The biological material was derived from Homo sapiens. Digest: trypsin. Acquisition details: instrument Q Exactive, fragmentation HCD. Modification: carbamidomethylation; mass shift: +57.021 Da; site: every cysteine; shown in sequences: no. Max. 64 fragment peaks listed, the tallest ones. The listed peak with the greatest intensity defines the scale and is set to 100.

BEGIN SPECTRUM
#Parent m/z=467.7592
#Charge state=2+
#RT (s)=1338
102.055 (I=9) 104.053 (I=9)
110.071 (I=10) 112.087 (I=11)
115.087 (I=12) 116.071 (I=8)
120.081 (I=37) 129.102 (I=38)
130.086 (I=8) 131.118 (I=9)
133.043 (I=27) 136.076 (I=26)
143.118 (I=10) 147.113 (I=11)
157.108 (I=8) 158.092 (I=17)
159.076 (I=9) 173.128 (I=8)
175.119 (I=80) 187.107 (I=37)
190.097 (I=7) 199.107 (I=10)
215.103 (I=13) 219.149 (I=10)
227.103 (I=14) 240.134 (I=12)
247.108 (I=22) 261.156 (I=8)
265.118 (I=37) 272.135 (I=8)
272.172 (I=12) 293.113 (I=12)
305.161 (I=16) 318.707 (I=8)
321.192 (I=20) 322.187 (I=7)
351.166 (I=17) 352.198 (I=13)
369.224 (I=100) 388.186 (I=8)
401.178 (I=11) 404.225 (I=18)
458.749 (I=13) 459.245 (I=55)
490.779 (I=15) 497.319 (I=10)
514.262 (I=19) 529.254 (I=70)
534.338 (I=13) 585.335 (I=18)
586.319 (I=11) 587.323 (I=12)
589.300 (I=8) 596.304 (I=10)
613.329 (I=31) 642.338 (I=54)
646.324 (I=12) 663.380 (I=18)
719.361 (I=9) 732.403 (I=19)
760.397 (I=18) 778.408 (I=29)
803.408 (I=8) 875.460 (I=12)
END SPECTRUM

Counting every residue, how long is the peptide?
7 residues in total.

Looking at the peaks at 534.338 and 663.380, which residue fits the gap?
The gap is 129.042, which matches glutamate (E), residue mass 129.043.

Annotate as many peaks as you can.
{"102.06": "E immonium", "112.09": "R-NH3 immonium", "120.08": "F immonium", "157.11": "y1-H2O", "158.09": "y1-NH3", "175.12": "y1", "272.14": "b2", "305.16": "y2-NH3", "322.19": "y2", "401.18": "b3", "404.23": "y3-NH3", "458.75": "p-H2O 2+", "459.25": "p-NH3 2+", "514.26": "b4", "534.34": "y4", "585.34": "a5", "596.30": "b5-NH3", "613.33": "b5", "663.38": "y5", "732.40": "a6", "760.40": "b6", "778.41": "y6"}

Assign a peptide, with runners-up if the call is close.
RDELVFR
P(correct): 99%